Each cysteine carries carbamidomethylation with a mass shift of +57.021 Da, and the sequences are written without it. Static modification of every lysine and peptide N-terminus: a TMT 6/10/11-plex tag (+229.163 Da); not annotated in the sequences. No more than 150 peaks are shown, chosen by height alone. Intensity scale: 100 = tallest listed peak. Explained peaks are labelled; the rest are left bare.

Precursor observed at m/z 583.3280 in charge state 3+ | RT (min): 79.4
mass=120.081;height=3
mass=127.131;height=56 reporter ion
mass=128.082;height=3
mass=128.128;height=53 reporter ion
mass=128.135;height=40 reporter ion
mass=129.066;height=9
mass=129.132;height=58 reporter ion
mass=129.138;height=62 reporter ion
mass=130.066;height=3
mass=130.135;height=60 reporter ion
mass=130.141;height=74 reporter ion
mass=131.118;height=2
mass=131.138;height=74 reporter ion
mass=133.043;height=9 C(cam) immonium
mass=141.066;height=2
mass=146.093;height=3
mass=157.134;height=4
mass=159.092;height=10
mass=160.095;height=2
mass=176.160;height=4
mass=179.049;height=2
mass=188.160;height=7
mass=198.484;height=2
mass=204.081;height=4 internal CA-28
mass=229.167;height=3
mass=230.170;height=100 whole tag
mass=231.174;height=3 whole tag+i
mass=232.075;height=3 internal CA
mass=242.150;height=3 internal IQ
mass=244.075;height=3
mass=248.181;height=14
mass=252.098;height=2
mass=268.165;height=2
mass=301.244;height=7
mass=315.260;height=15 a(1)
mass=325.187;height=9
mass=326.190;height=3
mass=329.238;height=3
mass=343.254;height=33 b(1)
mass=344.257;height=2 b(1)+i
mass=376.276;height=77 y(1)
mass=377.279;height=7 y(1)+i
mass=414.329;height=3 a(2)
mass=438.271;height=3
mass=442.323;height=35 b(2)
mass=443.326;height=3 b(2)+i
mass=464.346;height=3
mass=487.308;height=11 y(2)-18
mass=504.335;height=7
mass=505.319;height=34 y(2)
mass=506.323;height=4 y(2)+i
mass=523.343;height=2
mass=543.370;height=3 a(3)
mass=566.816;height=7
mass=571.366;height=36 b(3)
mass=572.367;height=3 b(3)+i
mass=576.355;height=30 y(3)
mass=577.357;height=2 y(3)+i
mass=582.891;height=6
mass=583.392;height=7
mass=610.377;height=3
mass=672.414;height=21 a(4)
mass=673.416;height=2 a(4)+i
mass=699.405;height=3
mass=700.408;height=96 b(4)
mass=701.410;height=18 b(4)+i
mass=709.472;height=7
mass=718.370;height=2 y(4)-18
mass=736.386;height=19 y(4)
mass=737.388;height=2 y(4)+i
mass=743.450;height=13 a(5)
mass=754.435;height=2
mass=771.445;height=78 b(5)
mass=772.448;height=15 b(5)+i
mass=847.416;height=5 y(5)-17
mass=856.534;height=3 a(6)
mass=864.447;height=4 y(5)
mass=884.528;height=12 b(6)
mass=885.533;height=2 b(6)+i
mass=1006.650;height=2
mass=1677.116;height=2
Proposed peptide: LVEEAIQCAEK
Match probability: 0.99
Modifications: only the fixed ones | Elemental formula: C70[13C]8H132N16[15N]2O24S | Precursor mass error: +1.7 ppm | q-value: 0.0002 | Protein match: Enoyl-CoA hydratase, mitochondrial (Echs1, Q8BH95) | Location: 218-228 | Organism: Mus musculus | Measured neutral mass: 1746.962 Da | Residues the ladder does not order: none

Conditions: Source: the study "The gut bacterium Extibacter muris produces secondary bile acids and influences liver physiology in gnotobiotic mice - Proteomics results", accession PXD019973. Source species: Mus musculus. Conditions of this sample: material: liver. Protease used: trypsin. Analysis was carried out on Q Exactive HF.